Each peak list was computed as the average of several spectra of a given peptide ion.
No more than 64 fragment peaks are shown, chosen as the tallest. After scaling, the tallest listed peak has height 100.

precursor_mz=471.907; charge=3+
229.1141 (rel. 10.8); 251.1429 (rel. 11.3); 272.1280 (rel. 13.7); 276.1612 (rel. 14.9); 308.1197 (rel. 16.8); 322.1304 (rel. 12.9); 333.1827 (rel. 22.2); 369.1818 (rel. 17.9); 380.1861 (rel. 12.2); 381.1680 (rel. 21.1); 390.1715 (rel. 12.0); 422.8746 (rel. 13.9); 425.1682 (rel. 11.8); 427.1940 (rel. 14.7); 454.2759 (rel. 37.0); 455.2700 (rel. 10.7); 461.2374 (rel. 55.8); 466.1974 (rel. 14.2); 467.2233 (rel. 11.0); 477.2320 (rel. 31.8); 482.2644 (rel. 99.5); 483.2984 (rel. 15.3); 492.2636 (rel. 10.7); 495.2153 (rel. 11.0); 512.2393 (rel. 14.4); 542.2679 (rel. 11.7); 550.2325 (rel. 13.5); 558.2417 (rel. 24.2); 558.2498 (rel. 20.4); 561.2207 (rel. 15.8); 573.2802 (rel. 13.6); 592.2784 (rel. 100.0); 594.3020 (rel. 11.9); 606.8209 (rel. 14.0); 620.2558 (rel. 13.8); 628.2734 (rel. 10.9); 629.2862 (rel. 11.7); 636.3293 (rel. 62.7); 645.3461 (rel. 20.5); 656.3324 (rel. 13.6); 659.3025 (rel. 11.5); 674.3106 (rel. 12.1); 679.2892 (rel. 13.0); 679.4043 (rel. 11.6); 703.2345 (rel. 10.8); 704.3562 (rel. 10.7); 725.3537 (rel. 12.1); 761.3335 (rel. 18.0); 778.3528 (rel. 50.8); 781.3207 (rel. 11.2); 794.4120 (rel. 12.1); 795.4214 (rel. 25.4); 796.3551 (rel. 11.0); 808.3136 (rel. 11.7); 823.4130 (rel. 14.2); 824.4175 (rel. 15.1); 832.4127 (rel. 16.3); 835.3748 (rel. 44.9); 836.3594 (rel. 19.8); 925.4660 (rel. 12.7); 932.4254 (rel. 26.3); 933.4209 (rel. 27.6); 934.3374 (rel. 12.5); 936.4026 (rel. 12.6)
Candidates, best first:
  RDPLPGWMQGTR: 99%
Chemical formula: C61H96N20O17S; Monoisotopic mass: 1412.6983 Da; Intensity explained: 50%; Order not fixed by the main ion series: T11-R12
Identified fragments:
y5: 592.2784
b4: 482.2644
b6: 636.3293
y4: 461.2374
y6: 778.3528
y7: 835.3748
a4: 454.2759
b8^2: 477.2320
y8 isotope: 933.4209
y8: 932.4254
y3: 333.1827
y6-NH3^2: 381.1680
y6-NH3: 761.3335
b3: 369.1818
y2: 276.1612
b2: 272.1280
y11^2: 629.2862

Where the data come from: Organism(s): Zea mays. Peptides were fragmented with CID.